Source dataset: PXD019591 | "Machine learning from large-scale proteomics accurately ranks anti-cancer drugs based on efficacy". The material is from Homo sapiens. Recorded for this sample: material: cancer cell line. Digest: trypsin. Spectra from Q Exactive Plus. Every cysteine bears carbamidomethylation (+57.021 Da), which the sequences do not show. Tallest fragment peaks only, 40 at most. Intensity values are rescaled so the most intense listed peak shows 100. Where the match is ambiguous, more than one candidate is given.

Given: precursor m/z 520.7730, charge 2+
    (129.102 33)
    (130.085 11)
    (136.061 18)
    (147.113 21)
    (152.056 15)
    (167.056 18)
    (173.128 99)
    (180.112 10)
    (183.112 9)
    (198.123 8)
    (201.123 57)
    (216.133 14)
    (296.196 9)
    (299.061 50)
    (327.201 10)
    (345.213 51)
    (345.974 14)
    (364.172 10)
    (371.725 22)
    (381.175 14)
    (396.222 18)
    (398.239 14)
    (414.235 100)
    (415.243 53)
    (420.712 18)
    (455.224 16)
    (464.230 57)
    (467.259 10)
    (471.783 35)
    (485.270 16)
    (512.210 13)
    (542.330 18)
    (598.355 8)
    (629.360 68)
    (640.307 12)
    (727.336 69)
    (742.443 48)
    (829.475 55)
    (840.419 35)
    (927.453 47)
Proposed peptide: ISLSKS[Phospho]PTK
ID confidence: very strong, 98%
Modified residues: phosphorylation on S6; Chemical formula: C42H78N11O17P; Error: -0.0 ppm; Share of listed intensity explained: 84%; Bond coverage: 7 of 8; Protein match: DBIRD complex subunit ZNF326 (ZNF326, Q5BKZ1); Species: Homo sapiens; Measured neutral mass: 1039.531 Da; Order not fixed by the main ion series: P7-T8
Peak identities: y4-H3PO4 = 414.235, a2 = 173.128, y6 = 727.336, y6-H3PO4 = 629.360, y8++ = 464.230, b2 = 201.123, y8-H3PO4 = 829.475, y8-H3PO4++ = 415.243, y3 = 345.213, y7-H3PO4 = 742.443, y8 = 927.453, precursor-H3PO4++ = 471.783, y7 = 840.419, y1-H2O = 129.102, y7-H3PO4++ = 371.725, y1 = 147.113, y7++ = 420.712, y5-H3PO4 = 542.330, y8-H2O++ = 455.224, SK internal = 216.133, y4 = 512.210, y5 = 640.307, y1-NH3 = 130.085, y3-H2O = 327.201, y6++ = 364.172, b2-H2O = 183.112, b3-H2O = 296.196, b6-H3PO4 = 598.355, SK-H2O internal = 198.123